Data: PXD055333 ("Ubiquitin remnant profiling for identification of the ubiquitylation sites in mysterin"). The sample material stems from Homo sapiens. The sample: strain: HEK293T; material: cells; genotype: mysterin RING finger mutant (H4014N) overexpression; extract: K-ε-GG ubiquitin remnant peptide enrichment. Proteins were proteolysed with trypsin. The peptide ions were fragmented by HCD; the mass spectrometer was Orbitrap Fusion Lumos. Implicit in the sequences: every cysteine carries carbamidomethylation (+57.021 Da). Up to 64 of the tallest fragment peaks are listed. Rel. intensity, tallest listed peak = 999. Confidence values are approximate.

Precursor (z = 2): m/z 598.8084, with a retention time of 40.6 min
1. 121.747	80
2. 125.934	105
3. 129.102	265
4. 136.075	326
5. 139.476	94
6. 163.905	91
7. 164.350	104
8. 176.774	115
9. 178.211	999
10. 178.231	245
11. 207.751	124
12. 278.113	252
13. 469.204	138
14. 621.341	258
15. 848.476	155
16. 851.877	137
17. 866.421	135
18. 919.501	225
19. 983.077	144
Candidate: YNANLTK[+114.0429]MK [0.85]
Modified residues: a diglycine remnant of ubiquitin on K7 | Bond coverage: 3 of 8 | From protein: Inhibitor of nuclear factor kappa-B kinase subunit alpha (CHUK, O15111) | Neutral mass: 1195.602 Da | Order not fixed by the main ion series: Y1-N2, N4-L5, T6-K9
Marked peaks:
129.102  y1-H2O
136.075  imm Y
278.113  b2
621.341  y4
848.476  y6
919.501  y7